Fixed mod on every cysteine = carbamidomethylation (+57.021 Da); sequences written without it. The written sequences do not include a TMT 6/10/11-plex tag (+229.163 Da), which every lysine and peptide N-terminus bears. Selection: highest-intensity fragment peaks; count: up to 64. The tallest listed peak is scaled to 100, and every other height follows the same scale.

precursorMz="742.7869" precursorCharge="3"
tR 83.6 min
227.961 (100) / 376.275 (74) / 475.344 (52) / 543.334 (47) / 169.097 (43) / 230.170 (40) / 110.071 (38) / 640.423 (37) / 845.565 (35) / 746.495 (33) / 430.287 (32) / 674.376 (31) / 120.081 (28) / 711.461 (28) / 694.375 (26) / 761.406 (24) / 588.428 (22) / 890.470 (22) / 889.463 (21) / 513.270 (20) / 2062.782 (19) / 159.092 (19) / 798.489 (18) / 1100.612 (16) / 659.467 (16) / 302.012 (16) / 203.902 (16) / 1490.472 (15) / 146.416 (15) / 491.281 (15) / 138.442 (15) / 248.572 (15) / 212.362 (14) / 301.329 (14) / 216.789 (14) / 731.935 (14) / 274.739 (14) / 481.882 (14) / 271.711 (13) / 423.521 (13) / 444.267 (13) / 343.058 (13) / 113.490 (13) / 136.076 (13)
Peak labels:
376.275 → y1
475.344 → y2
588.428 → y3
659.467 → y4
746.495 → y5
845.565 → y6
430.287 → b2
640.423 → b4
711.461 → b5
798.489 → b6
1100.612 → b9
230.170 → tag ion
Suggested sequence: SLPLASNSTPAIVSAIVK (high, 99%)
PTMs: only the fixed ones | Chemical formula: C95[13C]8H178N22[15N]2O29 | Calculated monoisotopic mass: 2225.3401 Da | Matched intensity: 36% | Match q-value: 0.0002 | Protein's organism: Drosophila melanogaster

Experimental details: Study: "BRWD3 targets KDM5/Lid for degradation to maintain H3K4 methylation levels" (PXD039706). Organism: Drosophila melanogaster. The enzyme used for digestion was trypsin. The instrument was Orbitrap Fusion, and the fragmentation method was HCD.